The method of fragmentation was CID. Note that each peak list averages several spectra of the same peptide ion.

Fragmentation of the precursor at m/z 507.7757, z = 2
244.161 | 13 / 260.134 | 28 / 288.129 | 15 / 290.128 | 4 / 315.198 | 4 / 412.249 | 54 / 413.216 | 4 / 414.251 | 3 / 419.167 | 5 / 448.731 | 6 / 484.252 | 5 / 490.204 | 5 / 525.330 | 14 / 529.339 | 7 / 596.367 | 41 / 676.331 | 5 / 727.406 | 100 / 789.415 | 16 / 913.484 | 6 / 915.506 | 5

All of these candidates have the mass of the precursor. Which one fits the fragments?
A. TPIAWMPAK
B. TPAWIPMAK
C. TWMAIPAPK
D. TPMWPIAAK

TWMAIPAPK, candidate C. Match counts for b and y ions: 2 for A, 1 for B, 10 for C and 1 for D.

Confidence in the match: confident
Fragment ions: y7 at 727.406, y4 at 412.249, y6 at 596.367, a2 at 260.134, b2 at 288.129, y5 at 525.330, y2 at 244.161, y8-NH3++ at 448.731, y8 at 913.484, b4 at 490.204, b3 at 419.167, y3 at 315.198, internal MAIP at 413.216